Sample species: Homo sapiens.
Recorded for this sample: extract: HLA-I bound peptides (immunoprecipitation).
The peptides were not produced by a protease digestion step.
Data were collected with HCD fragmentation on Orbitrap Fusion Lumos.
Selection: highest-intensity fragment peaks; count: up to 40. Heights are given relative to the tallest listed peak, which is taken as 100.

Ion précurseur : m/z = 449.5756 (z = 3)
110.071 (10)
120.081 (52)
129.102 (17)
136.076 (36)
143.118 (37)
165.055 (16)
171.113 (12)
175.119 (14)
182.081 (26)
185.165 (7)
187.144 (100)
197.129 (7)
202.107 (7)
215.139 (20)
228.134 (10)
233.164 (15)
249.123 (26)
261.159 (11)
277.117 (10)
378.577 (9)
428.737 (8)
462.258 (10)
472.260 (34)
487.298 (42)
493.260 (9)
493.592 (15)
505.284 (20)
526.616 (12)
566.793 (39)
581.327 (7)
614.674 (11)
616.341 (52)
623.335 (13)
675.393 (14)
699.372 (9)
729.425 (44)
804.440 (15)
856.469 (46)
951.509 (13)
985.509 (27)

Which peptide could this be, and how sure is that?
TLFEGKRVSFY, 99%

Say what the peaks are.
| m/z | ion |
|---|---|
| 120.08 | imm(F) |
| 136.08 | imm(Y) |
| 182.08 | y1 |
| 187.14 | a2 |
| 197.13 | b2-H2O |
| 215.14 | b2 |
| 233.16 | internal LF-CO |
| 249.12 | internal FE-CO |
| 261.16 | internal LF |
| 277.12 | internal FE |
| 428.74 | y7++ |
| 493.26 | y8++ |
| 566.79 | y9++ |
| 623.34 | y10++ |
| 856.47 | y7 |
| 985.51 | y8 |

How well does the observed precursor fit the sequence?
Calculation gives m/z 449.5750, hence an error of +1.4 ppm.

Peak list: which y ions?
y1, y7, y8, y9 and y10.